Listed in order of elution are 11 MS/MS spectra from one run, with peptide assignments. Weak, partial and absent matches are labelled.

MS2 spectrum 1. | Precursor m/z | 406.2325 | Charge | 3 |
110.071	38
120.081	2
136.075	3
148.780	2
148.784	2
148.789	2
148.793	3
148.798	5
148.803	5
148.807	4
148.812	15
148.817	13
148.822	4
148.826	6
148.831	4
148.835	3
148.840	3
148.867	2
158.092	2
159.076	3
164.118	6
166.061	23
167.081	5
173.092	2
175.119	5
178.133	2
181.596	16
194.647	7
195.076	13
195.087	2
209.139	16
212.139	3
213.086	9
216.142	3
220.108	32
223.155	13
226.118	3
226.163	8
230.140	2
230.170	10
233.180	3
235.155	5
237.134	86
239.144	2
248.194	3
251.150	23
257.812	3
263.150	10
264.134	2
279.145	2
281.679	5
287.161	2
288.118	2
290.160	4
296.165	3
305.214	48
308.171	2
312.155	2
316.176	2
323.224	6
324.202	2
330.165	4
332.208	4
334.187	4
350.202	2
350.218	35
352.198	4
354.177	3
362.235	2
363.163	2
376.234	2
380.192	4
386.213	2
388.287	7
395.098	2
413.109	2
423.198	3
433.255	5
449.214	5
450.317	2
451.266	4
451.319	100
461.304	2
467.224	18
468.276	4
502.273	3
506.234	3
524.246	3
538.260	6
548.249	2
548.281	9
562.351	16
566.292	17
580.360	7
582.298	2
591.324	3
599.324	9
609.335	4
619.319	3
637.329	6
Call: [Acetyl]-AAVQAPGEK[TMTpro] - 0.75 / anything else - 0.25
Peak assignments: b2-H2O = 167.081; y1++ = 226.163; y2-H2O++ = 281.679; cleaved tag = 305.214; y1 = 451.319; y2-H2O = 562.351; y2 = 580.360; a7 = 609.335; b7-H2O = 619.319; b7 = 637.329

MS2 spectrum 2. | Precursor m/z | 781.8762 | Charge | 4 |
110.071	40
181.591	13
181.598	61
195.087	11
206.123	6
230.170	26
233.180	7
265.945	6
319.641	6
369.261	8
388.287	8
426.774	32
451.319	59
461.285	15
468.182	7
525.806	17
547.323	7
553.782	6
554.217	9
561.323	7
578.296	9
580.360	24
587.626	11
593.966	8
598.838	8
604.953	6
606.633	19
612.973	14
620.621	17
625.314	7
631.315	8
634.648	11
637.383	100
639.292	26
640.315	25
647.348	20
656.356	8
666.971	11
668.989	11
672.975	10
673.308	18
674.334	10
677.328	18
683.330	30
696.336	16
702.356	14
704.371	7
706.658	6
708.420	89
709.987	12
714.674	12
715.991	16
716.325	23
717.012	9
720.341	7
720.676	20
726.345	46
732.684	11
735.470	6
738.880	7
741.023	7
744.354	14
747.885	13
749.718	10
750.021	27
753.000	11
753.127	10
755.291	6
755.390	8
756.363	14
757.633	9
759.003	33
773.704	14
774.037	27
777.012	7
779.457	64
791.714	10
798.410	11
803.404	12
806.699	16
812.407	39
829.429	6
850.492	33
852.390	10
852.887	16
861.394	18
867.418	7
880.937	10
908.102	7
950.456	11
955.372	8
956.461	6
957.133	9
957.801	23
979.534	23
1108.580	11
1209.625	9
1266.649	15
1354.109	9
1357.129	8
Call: [TMTpro]-K[TMTpro]DS[Phospho]EAGDGGSEHGTEEAAAGEK[TMTpro] - 0.99
Precursor error: -1.9 ppm
Source protein: Serine/threonine/tyrosine-interacting-like protein 2 (Styxl2, Q148W8)
Residues: 553-574
Protein's organism: Mus musculus
Peak assignments: imm. H = 110.071; internal HG = 195.087; b1++ = 369.261; b2++ = 426.774; y1 = 451.319; b3-H3PO4++ = 461.285; b4-H3PO4++ = 525.806; b5-H3PO4++ = 561.323; y2 = 580.360; y10-NH3++ = 625.314; y3 = 637.383; b13+++ = 639.292; b7-H3PO4++ = 647.348; b14+++ = 672.975; b14+++ 13C = 673.308; b7++ = 696.336; y11++ = 702.356; b9-H3PO4++ = 704.371; y4 = 708.420; b15+++ = 715.991; b15+++ 13C = 716.325; b9-H2O++ = 744.354; b10-H3PO4++ = 747.885; b16+++ = 759.003; y5 = 779.457; b11-H3PO4++ = 812.407; y6 = 850.492; b11-H2O++ = 852.390; b11-NH3++ = 852.887; b11++ = 861.394; y15++ = 867.418; b12-H3PO4++ = 880.937; y7 = 979.534; y8 = 1108.580; y9 = 1209.625; y10 = 1266.649

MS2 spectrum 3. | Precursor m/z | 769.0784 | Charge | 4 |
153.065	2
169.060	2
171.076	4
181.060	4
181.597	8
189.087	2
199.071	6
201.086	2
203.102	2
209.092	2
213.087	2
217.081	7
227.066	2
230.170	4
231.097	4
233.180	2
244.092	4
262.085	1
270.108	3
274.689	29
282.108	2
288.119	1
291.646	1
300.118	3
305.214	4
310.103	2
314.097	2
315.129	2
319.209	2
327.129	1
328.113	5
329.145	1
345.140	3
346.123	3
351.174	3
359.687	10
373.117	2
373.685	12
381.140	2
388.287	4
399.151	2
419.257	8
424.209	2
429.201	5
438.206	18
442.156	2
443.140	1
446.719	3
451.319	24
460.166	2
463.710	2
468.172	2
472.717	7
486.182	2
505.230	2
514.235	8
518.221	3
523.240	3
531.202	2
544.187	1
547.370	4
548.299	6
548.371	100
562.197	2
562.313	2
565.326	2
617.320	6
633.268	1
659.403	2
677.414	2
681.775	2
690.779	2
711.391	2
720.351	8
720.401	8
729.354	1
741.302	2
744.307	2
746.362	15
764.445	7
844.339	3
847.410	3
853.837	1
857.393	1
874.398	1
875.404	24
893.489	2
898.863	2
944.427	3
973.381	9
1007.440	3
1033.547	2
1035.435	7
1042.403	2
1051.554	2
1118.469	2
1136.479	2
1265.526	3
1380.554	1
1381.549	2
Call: [TMTpro]-NES[Phospho]EEC[Carbamidomethyl]TEDTDQAEGTESEPK[TMTpro] - 0.99
Precursor error: -1.4 ppm
Source protein: Zinc finger and BTB domain-containing protein 20 (Zbtb20, Q8K0L9)
Residues: 351-371
Protein's organism: Mus musculus
Peak assignments: internal DT-CO = 189.087; internal DT-H2O = 199.071; internal AE = 201.086; internal TE-CO = 203.102; internal TE-H2O = 213.087; internal DT = 217.081; internal TE = 231.097; internal DQ = 244.092; internal C[Carbamidomethyl]T = 262.085; internal EGT-H2O = 270.108; y2++ = 274.689; internal EGT = 288.119; cleaved tag = 305.214; internal DQA = 315.129; internal TDQ-H2O = 327.129; internal TED-H2O = 328.113; internal QAE = 329.145; internal TDQ = 345.140; internal TED = 346.123; b1 = 419.257; y1 = 451.319; internal DTDQ = 460.166; b2 = 548.299; y2 = 548.371; b3-H3PO4 = 617.320; y3-H2O = 659.403; y3 = 677.414; b4-H3PO4 = 746.362; y4 = 764.445; b4 = 844.339; b5-H3PO4 = 875.404; y5 = 893.489; b5 = 973.381; y7-H2O = 1033.547; b6-H3PO4 = 1035.435; y7 = 1051.554; b7-H3PO4 = 1136.479; b8-H3PO4 = 1265.526; b9-H3PO4 = 1380.554; b9-H3PO4 13C = 1381.549

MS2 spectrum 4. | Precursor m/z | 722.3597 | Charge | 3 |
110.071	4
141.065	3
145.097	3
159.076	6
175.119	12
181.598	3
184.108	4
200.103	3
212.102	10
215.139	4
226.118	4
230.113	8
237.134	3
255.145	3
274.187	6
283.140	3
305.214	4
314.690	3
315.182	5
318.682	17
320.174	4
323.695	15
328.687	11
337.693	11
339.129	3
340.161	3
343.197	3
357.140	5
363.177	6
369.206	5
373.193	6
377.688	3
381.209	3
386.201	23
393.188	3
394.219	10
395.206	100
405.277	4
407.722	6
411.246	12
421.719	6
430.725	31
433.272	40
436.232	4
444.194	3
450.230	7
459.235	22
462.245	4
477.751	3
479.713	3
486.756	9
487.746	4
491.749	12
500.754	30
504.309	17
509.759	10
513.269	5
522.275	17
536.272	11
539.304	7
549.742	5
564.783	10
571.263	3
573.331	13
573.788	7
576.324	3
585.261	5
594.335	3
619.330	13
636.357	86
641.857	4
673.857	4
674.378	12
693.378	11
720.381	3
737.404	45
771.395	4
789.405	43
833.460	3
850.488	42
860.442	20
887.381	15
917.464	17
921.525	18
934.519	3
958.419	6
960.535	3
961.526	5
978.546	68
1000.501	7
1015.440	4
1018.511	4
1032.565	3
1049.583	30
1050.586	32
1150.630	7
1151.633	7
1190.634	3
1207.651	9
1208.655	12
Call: [TMTpro]-QAS[Phospho]TDAGTAGALTPQHVR - 0.90 / [TMTpro]-QAST[Phospho]DAGTAGALTPQHVR - 0.05
Precursor error: -1.2 ppm
Source protein: Transcriptional coactivator YAP1 (Yap1, P46938)
Residues: 92-109
Protein's organism: Mus musculus
Peak assignments, taking the likeliest candidate: imm. H = 110.071; internal GT-H2O = 141.065; internal GT = 159.076; y1 = 175.119; internal AGA = 200.103; internal AGT-H2O = 212.102; internal LT = 215.139; internal PQ = 226.118; internal AGT = 230.113; internal HV = 237.134; y2 = 274.187; cleaved tag = 305.214; y5++ = 318.682; internal GALT = 343.197; internal PQH = 363.177; y6++ = 369.206; y3-NH3 = 394.219; a1 = 405.277; y3 = 411.246; b1 = 433.272; internal PQHV = 462.245; b2 = 504.309; y4-NH3 = 522.275; y4 = 539.304; b3-H3PO4 = 573.331; y5-NH3 = 619.330; y5 = 636.357; b4-H3PO4 = 674.378; y6-NH3 = 720.381; y6 = 737.404; b5-H3PO4 = 789.405; y7-NH3 = 833.460; y7 = 850.488; b6-H3PO4 = 860.442; b5 = 887.381; b7-H3PO4 = 917.464; y8 = 921.525; b6 = 958.419; y9-H2O = 960.535; y9-NH3 = 961.526; y9 = 978.546; b7 = 1015.440; b8-H3PO4 = 1018.511; y10-NH3 = 1032.565; y10 = 1049.583; y10 13C = 1050.586; y11 = 1150.630; y11 13C = 1151.633; y12-NH3 = 1190.634; y12 = 1207.651; y12 13C = 1208.655

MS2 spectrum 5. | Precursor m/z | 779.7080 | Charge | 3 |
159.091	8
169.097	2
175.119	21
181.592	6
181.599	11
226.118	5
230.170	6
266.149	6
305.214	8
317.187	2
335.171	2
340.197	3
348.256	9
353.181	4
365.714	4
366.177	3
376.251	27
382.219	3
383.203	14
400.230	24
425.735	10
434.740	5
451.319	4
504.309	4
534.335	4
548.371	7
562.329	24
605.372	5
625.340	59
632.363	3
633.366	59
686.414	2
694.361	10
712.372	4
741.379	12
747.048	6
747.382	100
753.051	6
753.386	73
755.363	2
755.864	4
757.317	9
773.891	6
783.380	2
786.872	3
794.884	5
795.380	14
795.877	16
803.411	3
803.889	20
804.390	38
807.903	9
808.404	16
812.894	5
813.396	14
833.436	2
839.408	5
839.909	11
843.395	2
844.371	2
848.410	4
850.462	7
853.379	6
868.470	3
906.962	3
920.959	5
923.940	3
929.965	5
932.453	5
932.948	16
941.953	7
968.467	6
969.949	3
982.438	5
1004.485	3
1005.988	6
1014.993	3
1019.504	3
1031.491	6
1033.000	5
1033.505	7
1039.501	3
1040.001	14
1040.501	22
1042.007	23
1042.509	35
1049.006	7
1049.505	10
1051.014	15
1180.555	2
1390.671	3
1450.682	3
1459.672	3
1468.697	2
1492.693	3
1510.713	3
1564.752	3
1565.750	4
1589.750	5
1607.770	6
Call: [TMTpro]-AWAPPASSMADRS[Phospho]PQPQR - 0.65 / [TMTpro]-AWAPPAS[Phospho]SMADRSPQPQR - 0.20 / [TMTpro]-AWAPPASS[Phospho]MADRSPQPQR - 0.10
Source protein: Synaptopodin (Synpo, Q8CC35)
Residues: 500-517
Protein's organism: Mus musculus
Peak assignments, taking the likeliest candidate: imm. W = 159.091; y1 = 175.119; internal APP = 266.149; cleaved tag = 305.214; a1 = 348.256; internal PPAS = 353.181; b1 = 376.251; y3-H2O = 382.219; y3-NH3 = 383.203; y3 = 400.230; y7-H3PO4++ = 425.735; a2 = 534.335; b2 = 562.329; a3 = 605.372; y5 = 625.340; b3 = 633.366; y6-H3PO4 = 694.361; precursor-H3PO4+++ = 747.048; y14-H3PO4++ = 755.363; y14-H3PO4++ 13C = 755.864; y15-H3PO4++ = 803.889; y15-H3PO4++ 13C = 804.390; b13-H3PO4++ = 807.903; b13-H3PO4++ 13C = 808.404; y16-H3PO4++ = 839.408; y15-NH3++ = 844.371; y7-H3PO4 = 850.462; y17-H3PO4++ = 932.453

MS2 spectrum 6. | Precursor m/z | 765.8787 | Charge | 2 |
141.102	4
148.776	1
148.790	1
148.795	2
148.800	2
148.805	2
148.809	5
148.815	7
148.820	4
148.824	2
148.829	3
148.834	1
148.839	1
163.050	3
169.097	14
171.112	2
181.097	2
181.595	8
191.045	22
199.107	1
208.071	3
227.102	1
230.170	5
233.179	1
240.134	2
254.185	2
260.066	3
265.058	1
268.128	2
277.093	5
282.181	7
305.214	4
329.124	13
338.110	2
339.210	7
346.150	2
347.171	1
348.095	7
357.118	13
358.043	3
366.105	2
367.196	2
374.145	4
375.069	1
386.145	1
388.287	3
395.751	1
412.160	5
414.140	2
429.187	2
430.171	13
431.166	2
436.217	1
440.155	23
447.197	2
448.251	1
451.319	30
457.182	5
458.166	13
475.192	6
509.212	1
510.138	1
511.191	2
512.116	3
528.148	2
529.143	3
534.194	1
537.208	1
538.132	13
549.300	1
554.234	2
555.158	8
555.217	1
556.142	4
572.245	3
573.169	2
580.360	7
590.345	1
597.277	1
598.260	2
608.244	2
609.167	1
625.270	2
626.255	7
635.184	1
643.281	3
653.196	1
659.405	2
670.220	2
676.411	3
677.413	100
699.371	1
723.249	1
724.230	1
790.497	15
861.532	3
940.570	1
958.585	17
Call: [Acetyl]-SM[Oxidation]PYGM[Oxidation]LPEK[TMTpro] - 0.45 / [Acetyl]-SM[Oxidation]PYGM[Oxidation]PLEK[TMTpro] - 0.25 / anything else - 0.30
Peak assignments, taking the likeliest candidate: cleaved tag = 305.214; y1 = 451.319; y2 = 580.360; y3-H2O = 659.405; y3 = 677.413; b6-H2O = 723.249; y4 = 790.497

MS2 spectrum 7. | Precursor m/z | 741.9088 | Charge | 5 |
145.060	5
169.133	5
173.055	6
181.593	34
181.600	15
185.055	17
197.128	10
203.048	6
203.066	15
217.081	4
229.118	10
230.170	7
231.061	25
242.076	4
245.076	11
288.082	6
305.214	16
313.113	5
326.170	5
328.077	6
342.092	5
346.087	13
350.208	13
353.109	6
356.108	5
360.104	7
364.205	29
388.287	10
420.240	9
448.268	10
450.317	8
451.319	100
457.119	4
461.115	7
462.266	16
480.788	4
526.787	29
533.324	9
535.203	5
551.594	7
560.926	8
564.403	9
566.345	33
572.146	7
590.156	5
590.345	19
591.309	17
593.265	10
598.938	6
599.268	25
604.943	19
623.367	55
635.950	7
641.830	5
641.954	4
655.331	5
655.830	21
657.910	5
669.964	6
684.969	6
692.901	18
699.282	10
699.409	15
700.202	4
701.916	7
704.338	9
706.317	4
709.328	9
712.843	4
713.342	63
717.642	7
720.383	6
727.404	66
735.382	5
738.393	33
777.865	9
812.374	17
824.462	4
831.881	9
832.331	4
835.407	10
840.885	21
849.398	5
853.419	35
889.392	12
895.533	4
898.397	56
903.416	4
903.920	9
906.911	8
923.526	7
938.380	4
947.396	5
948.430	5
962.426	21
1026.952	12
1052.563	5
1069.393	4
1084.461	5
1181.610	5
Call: [TMTpro]-DLGHPVEEEDES[Phospho]GDQEDDDDEIDDGDK[TMTpro] - 0.99
Precursor error: -1.8 ppm
Source protein: General vesicular transport factor p115 (Uso1, Q9Z1Z0)
Residues: 929-955
Protein's organism: Mus musculus
Peak assignments: internal GD-CO = 145.060; internal PV-CO = 169.133; internal GD = 173.055; internal PV = 197.128; internal DD-CO = 203.066; internal ED-CO = 217.081; internal VE = 229.118; internal DD = 231.061; internal ED = 245.076; internal DDG = 288.082; cleaved tag = 305.214; internal PVE = 326.170; internal EDD-H2O = 342.092; internal DDD = 346.087; internal EDD = 360.104; b4++ = 364.205; b1 = 420.240; y1 = 451.319; internal DDDD = 461.115; b6++ = 462.266; b7++ = 526.787; b2 = 533.324; y2 = 566.345; b3 = 590.345; b8++ = 591.309; y3 = 623.367; b9++ = 655.830; internal PVEEED = 699.282; a4 = 699.409; b10-H2O++ = 704.338; b10++ = 713.342; y4-H2O = 720.383; b4 = 727.404; y4 = 738.393; b11++ = 777.865; b12-H3PO4++ = 812.374; b5 = 824.462; y5-H2O = 835.407; b13-H3PO4++ = 840.885; y5 = 853.419; a6 = 895.533; b14-H3PO4++ = 898.397; b6 = 923.526; b14-H2O++ = 938.380; b14++ = 947.396; b15-H3PO4++ = 962.426; b16-H3PO4++ = 1026.952; b7 = 1052.563; b17-H3PO4++ = 1084.461; b8 = 1181.610

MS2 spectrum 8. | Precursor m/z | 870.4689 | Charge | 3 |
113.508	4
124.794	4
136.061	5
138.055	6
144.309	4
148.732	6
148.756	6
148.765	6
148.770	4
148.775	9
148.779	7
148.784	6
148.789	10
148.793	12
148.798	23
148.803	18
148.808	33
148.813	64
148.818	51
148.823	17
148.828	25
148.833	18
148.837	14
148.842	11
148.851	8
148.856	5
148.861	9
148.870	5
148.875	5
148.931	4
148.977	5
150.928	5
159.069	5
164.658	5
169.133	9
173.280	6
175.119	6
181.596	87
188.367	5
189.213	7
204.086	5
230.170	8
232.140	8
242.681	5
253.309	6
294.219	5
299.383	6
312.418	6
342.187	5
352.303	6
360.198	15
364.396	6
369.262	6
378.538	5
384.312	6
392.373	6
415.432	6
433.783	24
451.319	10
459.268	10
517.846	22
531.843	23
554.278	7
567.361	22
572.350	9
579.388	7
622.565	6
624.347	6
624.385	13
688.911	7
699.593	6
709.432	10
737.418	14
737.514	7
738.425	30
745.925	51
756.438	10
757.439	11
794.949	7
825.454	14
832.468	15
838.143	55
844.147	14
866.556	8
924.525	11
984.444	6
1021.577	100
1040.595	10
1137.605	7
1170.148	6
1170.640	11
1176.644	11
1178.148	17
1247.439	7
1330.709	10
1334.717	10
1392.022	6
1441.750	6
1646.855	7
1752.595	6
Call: [TMTpro]-K[TMTpro]EPVANQDPVS[Phospho]PSLVQGR - 0.80 / [TMTpro]-K[TMTpro]EPVANQDPVSPS[Phospho]LVQGR - 0.20
Source protein: Muscarinic acetylcholine receptor M2 (Chrm2, Q9ERZ4)
Residues: 222-239
Protein's organism: Mus musculus
Peak assignments, taking the likeliest candidate: y1 = 175.119; y2 = 232.140; y3-H2O = 342.187; y3 = 360.198; b1++ = 369.262; b2++ = 433.783; y4 = 459.268; b4++ = 531.843; b5++ = 567.361; y5 = 572.350; b6++ = 624.385; b8-NH3++ = 737.418; b1 = 737.514; y7-H2O = 738.425; b8++ = 745.925; y7 = 756.438; y8-H3PO4 = 825.454; b2 = 866.556; y9-H3PO4 = 924.525; y10-H3PO4 = 1021.577

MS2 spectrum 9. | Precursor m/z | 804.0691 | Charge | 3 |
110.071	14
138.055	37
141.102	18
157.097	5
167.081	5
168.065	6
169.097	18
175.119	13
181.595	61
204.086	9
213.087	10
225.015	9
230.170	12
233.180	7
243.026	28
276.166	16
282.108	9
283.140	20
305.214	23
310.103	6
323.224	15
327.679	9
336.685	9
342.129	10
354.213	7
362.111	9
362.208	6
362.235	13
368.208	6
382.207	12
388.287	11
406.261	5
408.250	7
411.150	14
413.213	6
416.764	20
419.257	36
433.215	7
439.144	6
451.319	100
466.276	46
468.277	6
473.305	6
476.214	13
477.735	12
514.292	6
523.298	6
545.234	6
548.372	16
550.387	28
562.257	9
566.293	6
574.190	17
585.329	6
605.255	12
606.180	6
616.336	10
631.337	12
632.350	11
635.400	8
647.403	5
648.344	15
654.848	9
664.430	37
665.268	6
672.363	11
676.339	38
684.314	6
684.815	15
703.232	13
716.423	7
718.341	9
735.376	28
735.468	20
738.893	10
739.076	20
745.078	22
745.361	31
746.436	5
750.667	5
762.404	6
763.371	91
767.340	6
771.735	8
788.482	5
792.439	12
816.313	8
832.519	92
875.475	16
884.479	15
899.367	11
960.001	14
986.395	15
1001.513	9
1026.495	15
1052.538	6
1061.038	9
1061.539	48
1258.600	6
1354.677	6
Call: [TMTpro]-GGPC[Carbamidomethyl]SPPS[Phospho]PDELPANVK[TMTpro] - 0.98
Precursor error: -1.7 ppm
Source protein: Protein scribble homolog (Scrib, Q80U72)
Residues: 1313-1329
Protein's organism: Mus musculus
Peak assignments: internal PAN = 283.140; cleaved tag = 305.214; internal PDE = 342.129; internal PPS[Phospho] = 362.111; b1 = 362.235; internal PANV = 382.207; y5-NH3++ = 408.250; y5++ = 416.764; b2 = 419.257; y1 = 451.319; y6++ = 473.305; y2 = 550.387; internal PPS[Phospho]PD = 574.190; internal PS[Phospho]PDE = 606.180; y3-NH3 = 647.403; a4 = 648.344; y3 = 664.430; b4 = 676.339; internal PPS[Phospho]PDE = 703.232; a5 = 735.376; y4 = 735.468; b5-H2O = 745.361; b5 = 763.371; y5 = 832.519; b8-H3PO4 = 1026.495

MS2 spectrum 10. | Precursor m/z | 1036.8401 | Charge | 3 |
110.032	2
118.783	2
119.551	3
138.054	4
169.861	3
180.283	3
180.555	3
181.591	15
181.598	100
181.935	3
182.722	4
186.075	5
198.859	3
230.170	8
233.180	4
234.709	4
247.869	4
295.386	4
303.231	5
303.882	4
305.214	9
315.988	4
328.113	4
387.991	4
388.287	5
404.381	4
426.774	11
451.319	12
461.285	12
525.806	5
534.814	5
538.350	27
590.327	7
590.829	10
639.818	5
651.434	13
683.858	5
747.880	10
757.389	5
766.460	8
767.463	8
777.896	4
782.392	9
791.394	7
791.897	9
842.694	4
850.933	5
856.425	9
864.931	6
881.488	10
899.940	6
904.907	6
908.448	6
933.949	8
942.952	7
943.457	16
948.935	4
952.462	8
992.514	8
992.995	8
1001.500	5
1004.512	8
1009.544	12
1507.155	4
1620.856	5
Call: [TMTpro]-K[TMTpro]DS[Phospho]EEGEESFSSVQDDLSK[TMTpro] - 0.99
Precursor error: -0.7 ppm
Source protein: Replication factor C subunit 1 (Rfc1, P35601)
Residues: 242-260
Protein's organism: Mus musculus
Peak assignments: cleaved tag = 305.214; b2++ = 426.774; y1 = 451.319; b3-H3PO4++ = 461.285; b4-H3PO4++ = 525.806; y2 = 538.350; b5-H3PO4++ = 590.327; b5-H3PO4++ 13C = 590.829; y3 = 651.434; b8-H3PO4++ = 747.880; y4 = 766.460; y4 13C = 767.463; b9-H3PO4++ = 791.394; b9-H3PO4++ 13C = 791.897; b10-H3PO4++ = 864.931; y5 = 881.488; b10-H2O++ = 904.907; b11-H3PO4++ = 908.448; y6-NH3 = 992.514; b13-H3PO4++ = 1001.500; y6 = 1009.544

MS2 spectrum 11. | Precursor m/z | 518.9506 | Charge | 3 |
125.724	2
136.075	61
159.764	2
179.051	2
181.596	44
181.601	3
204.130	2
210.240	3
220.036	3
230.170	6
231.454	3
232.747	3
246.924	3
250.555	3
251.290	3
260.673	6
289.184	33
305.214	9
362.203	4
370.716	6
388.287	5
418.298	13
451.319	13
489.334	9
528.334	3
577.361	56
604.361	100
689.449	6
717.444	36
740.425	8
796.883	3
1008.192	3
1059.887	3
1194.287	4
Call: [TMTpro]-LADLYGS[Phospho]K[TMTpro] - 0.95
Precursor error: -3.3 ppm
Source protein: Cadherin-11 (Cdh11, P55288)
Residues: 782-789
Protein's organism: Mus musculus
Peak assignments: imm. Y = 136.075; y2-H3PO4++ = 260.673; y3-H3PO4++ = 289.184; cleaved tag = 305.214; y4-H3PO4++ = 370.716; b1 = 418.298; y1 = 451.319; b2 = 489.334; y3-H3PO4 = 577.361; b3 = 604.361; a4 = 689.449; b4 = 717.444; y4-H3PO4 = 740.425

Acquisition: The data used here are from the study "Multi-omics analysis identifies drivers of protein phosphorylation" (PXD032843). Sampled organism(s): Mus musculus. Conditions of this sample: strain: Collaborative Cross strains (mixed in multiplex); material: heart; treatment: fasted 6 hours; extract: Fe-NTA phosphopeptide enrichment; multiplexed samples: male and female mice of 58 Collaborative Cross strains plus pooled reference. Proteins were digested with trypsin. Ions fragmented via HCD.